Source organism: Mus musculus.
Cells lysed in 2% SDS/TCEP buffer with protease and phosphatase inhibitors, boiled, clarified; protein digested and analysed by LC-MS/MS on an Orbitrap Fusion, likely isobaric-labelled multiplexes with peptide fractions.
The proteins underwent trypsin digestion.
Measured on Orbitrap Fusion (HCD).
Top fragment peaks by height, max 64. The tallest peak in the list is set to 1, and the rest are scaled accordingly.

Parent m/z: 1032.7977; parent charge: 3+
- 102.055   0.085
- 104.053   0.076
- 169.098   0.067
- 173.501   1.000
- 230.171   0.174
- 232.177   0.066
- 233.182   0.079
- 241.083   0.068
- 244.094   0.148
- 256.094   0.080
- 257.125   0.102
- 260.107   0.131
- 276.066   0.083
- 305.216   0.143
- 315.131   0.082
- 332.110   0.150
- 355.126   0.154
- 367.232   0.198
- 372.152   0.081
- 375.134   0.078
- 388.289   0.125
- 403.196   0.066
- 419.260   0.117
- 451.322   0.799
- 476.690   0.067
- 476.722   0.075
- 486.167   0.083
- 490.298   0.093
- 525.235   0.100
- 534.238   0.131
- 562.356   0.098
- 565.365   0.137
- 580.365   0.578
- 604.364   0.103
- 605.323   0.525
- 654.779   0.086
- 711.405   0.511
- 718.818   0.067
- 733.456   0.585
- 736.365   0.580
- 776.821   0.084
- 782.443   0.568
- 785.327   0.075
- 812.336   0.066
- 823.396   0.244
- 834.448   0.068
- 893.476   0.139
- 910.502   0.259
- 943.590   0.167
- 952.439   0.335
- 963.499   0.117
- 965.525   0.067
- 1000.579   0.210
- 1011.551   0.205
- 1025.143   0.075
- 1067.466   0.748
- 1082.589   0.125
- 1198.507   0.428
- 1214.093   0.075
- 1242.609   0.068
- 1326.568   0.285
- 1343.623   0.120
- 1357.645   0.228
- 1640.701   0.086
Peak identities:
  451.322 y1 +K(+304.21)
  580.365 y2 +E
  711.405 y3 +M
  782.443 y4 +A
  910.502 y5 +Q
  1011.551 y6 +T
  1082.589 y7 +A
  1242.609 y8 +C(+57.02)
  1357.645 y9 +D
  419.260 b1 +(+304.21)-N
  490.298 b2 +A
  605.323 b3 +D
  736.365 b4 +M
  823.396 b5 +S
  952.439 b6 +E
  1067.466 b7 +D
  1198.507 b8 +M
  1326.568 b9 +Q
  1640.701 b12 +QDA
  562.356 y2-H2O
  893.476 y5-NH3
  244.094 int QD
  257.125 int QQ
  260.107 int MQ
  276.066 int DC(+57.02)
  315.131 int QDA
  332.110 int SED
  372.152 int QQD
  375.134 int DMQ
  102.055 immonium E
  104.053 immonium M
  305.216 whole tag
Best match: (+304.21)-NADMSEDMQQDAVDC(+57.02)ATQAMEK(+304.21), probability 99%
Mods: a TMTpro tag on the N-terminus, carbamidomethylation on C15 and a TMTpro tag on K22
Theoretical neutral mass: 3095.3801 Da
Precursor mass error: -2.9 ppm
Intensity explained: 64%
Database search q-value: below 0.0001
Protein match: Dynein light chain 2, cytoplasmic (Dynll2, Q9D0M5)
Protein's organism: Mus musculus
Order not fixed by the main ion series: Q10-A12
Probable co-eluting peptide: (+304.21)-AEVTEEVEDGK(+304.21)EEDEEEEAENALPIPANK(+304.21) (4+), giving y2 565.365, b3 604.364, y4 733.456, y6 943.590, b6 963.499